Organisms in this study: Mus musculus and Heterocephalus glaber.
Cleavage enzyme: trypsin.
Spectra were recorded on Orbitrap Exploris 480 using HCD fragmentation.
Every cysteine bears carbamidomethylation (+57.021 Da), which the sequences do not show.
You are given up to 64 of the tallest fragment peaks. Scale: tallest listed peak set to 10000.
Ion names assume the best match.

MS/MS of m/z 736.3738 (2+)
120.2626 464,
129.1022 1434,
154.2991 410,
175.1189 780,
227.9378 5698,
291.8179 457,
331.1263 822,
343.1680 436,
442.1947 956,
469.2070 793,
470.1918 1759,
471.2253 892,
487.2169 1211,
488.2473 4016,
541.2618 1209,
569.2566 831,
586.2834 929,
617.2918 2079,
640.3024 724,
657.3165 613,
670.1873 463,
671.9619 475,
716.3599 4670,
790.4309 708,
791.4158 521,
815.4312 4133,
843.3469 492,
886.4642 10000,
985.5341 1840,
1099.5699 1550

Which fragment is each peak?
y8 (886.4642), y6 (716.3599), y7 (815.4312), y4 (488.2473), y5 (617.2918), y9 (985.5341), b5-NH3 (470.1918), y10 (1099.5699), a2 (129.1022), b5 (487.2169), b6 (586.2834), y4-NH3 (471.2253), b6-NH3 (569.2566), internal-SEN (331.1263), b5-H2O (469.2070), y1 (175.1189), b7-NH3 (640.3024), b7 (657.3165)

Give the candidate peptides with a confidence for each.
VGSENVAVVEPSER
Conf.: 99%

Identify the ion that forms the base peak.
That's y8 at m/z 886.4642, in other words the last 8 residues (AVVEPSER), charge 1+.

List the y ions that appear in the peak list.
y1, y4, y5, y6, y7, y8, y9 and y10.

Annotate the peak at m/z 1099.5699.
Ion y10 is the peak at m/z 1099.5699: the last 10 residues (NVAVVEPSER), charge 1+.